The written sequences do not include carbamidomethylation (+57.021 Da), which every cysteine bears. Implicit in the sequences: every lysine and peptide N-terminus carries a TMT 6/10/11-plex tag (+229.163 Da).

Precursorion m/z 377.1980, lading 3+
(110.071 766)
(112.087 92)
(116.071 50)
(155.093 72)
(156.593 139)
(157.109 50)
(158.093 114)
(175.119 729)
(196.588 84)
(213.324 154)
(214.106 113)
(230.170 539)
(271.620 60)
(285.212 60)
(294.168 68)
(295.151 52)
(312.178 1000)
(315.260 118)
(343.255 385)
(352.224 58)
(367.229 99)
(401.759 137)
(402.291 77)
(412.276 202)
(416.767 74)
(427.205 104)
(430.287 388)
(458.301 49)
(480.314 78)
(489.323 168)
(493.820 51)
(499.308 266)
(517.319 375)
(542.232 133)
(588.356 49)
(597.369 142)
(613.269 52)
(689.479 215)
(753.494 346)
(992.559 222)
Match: LSSADDHR [99%]
Elemental formula: C43[13C]4H77N14[15N]O17
Error: -0.4 ppm
Bonds covered: 7 of 7
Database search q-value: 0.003
Protein match: Heat shock 70 kDa protein 13 (HSPA13, P48723)
Protein positions: 333-340
Measured neutral mass: 1128.572 Da
Order taken from the database: none
Labelled peaks: 312.178 = y2, 110.071 = H immonium, 175.119 = y1, 230.170 = tag ion, 430.287 = b2, 343.255 = b1, 517.319 = b3, 499.308 = b3-H2O, 412.276 = b2-H2O, 489.323 = a3, 156.593 = y2^2, 542.232 = y4, 315.260 = a1, 158.093 = y1-NH3, 214.106 = y3^2, 427.205 = y3, 112.087 = R-NH3 immonium, 402.291 = a2, 294.168 = y2-H2O, 271.620 = y4^2, 613.269 = y5, 295.151 = y2-NH3, 157.109 = y1-H2O, 588.356 = b4

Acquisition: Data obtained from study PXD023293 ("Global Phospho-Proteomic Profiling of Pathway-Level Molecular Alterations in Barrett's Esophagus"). The sample under study is from Homo sapiens. Enzyme: trypsin. MS instrument: Q Exactive HF-X. The software merged each recognised isotope cluster into one peak at charge 1.